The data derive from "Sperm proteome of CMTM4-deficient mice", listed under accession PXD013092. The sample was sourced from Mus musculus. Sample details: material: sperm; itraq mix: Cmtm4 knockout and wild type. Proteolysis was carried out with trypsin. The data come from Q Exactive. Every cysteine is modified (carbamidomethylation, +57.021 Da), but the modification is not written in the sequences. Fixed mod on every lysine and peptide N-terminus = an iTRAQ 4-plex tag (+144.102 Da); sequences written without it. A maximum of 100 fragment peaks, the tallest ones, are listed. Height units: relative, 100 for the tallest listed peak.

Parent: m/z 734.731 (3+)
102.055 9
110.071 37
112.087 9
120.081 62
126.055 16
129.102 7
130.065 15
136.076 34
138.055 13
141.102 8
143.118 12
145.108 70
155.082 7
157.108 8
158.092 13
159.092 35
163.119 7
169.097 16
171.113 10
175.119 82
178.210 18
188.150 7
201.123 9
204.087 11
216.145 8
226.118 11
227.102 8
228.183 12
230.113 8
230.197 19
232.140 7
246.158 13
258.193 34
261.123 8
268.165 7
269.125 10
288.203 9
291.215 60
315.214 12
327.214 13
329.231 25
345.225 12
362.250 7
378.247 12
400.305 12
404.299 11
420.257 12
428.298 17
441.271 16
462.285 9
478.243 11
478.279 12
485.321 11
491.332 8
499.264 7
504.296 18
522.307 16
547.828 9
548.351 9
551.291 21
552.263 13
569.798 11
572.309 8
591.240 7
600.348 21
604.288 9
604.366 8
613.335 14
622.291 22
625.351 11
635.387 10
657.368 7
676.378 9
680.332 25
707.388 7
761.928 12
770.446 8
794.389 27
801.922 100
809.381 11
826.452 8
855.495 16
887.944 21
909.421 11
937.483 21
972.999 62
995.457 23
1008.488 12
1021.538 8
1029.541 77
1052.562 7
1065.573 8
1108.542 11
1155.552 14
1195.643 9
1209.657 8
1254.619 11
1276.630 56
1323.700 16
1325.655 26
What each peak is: 175.119 y1 +R; 551.291 y4 +FTQ; 680.332 y5 +E; 809.381 y6 +E; 995.457 y7 +W; 1108.542 y8 +I; 1276.630 y10 +PA; 801.922 y13^2+ +GLR; 887.944 y15^2+ +GN(deam); 937.483 y16^2+ +V; 972.999 y17^2+ +A; 258.193 b1 +L; 329.231 b2 +A; 428.298 b3 +V; 485.321 b4 +G; 600.348 b5 +N(deam); 657.368 b6 +G; 770.446 b7 +L; 547.828 b10^2+ +RPA; 604.366 b11^2+ +I; 761.928 b13^2+ +WE; 826.452 b14^2+ +E; 157.108 y1-H2O; 158.092 y1-NH3; 230.197 a1; 400.305 a3; 141.102 int(PA-CO); 143.118 int(AV-CO); 169.097 int(PA); 171.113 int(AV); 230.113 int(TQ); 327.214 int(GLR); 102.055 imm(E); 112.087 imm(R-NH3); 120.081 imm(F); 159.092 imm(W); 145.108 tag ion
Possible peptides: {"LAVGN(deam)GLRPAIWEEFTQR": "high"}
Formula: C97[13C]3H156N27[15N]O28
Calculated monoisotopic mass: 2201.1715 Da
Share of listed intensity explained: 51%
Cleavages seen: 14 of 17
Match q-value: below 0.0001
Protein: Long-chain fatty acid transport protein 1 (Slc27a1, Q60714)
Taxon: Mus musculus
Observed mass: 2201.171 Da
Order taken from the database: P9-A10, F15-Q17